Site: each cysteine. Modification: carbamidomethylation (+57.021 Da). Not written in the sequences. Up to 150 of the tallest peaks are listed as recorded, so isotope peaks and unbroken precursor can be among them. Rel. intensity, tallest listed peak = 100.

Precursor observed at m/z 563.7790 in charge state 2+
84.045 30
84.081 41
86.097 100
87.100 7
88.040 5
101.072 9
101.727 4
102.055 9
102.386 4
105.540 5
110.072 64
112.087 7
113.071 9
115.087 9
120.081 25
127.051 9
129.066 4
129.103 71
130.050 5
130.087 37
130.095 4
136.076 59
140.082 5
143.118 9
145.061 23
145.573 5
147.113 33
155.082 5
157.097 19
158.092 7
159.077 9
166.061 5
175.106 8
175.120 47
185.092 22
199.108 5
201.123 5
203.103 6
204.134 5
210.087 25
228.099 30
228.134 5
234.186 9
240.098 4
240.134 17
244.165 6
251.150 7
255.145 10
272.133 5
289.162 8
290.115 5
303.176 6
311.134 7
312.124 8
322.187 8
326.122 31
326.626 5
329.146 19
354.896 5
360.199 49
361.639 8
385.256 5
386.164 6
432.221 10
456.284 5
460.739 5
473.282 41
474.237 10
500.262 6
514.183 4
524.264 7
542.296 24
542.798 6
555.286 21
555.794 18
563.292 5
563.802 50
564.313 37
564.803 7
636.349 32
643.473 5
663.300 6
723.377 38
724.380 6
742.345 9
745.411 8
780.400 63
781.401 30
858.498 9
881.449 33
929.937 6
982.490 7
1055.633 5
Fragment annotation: 175.12 is y1+ +R; 289.16 is y2+ +N; 360.20 is y3+ +A; 473.28 is y4+ +I; 636.35 is y5+ +Y; 723.38 is y6+ +S; 780.40 is y7+ +G; 881.45 is y8+ +T; 982.49 is y9+ +T; 145.06 is b1+ +(+43.01)-T; 158.09 is y1-NH3+; 272.13 is y2-NH3+; 432.22 is y8-H2O++; 228.10 is b2-H2O+; 329.15 is b3-H2O+; 386.16 is b4-H2O+; 159.08 is internal TG; 175.11 is internal TT-CO; 185.09 is internal TT-H2O; 203.10 is internal TT; 86.10 is immonium L/I; 112.09 is immonium R-NH3; 136.08 is immonium Y; 87.10 is immonium L/I M+1; 724.38 is y6+ M+1; 781.40 is y7+ M+1
Potential peptides:
1. (+43.01)-TTTGSYIANR [99%]
Mods: carbamylation on the N-terminus; Chemical formula: C46H75N15O18; Mass error: +1.8 ppm; Observed mass: 1125.543 Da; Residues the ladder does not order: none

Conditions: This one is from Homo sapiens. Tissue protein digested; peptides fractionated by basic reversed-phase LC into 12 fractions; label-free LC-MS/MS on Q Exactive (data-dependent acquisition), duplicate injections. Conditions of this sample: material: lung tissue; clinical group: adjacent non-tumor lung; method: label-free LC-MS/MS, Q Exactive, basic reversed-phase fractionation; fraction: bRPLC fraction 02. Enzymatic digestion was performed using trypsin. The fragmentation method was HCD.